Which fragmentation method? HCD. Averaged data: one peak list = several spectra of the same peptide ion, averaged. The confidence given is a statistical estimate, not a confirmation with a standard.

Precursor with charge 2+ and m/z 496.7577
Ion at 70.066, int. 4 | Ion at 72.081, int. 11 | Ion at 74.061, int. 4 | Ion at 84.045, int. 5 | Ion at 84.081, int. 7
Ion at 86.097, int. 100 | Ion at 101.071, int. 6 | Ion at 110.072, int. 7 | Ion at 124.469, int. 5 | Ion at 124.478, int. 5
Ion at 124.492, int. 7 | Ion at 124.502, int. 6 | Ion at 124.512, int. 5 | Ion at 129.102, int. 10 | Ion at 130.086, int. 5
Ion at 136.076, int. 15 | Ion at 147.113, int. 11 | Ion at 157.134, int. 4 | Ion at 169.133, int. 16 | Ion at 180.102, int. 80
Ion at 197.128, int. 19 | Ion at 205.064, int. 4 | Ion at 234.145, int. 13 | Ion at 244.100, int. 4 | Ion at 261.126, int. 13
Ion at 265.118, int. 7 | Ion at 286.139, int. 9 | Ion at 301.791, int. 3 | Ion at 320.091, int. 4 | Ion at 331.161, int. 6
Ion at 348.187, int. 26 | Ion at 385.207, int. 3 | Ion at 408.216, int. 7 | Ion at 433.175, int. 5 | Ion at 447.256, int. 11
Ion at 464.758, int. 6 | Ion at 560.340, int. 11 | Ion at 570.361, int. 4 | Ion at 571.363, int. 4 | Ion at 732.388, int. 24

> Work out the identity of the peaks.
147.11 y1 +K, 234.15 y2 +S, 348.19 y3 +N, 447.26 y4 +V, 560.34 y5 +L, 732.39 y7 +GD, 261.13 b2 +LM(ox), 433.18 b4 +GD, 129.10 y1-H2O, 130.09 y1-NH3, 331.16 y3-NH3, 197.13 b2-CH4SO, 464.76 prec-CH4SO(2+), 205.06 internal M(ox)G, 286.14 internal GDL, 320.09 internal M(ox)GD, 385.21 internal GDLV, 72.08 Imm-V, 84.08 Imm-K-NH3, 86.10 Imm-L/I

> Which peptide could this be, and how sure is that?
LM(ox)GDLVNSK, 0.99

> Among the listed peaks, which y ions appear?
y1, y2, y3, y4, y5 and y7.

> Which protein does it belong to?
Divalent metal cation transporter MntH (mntH, P0A769), residues 376 to 384.

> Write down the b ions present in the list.
b2 and b4.

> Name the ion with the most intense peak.
m/z 86.097 corresponds to Imm-L/I, i.e. the immonium ion of leucine or isoleucine.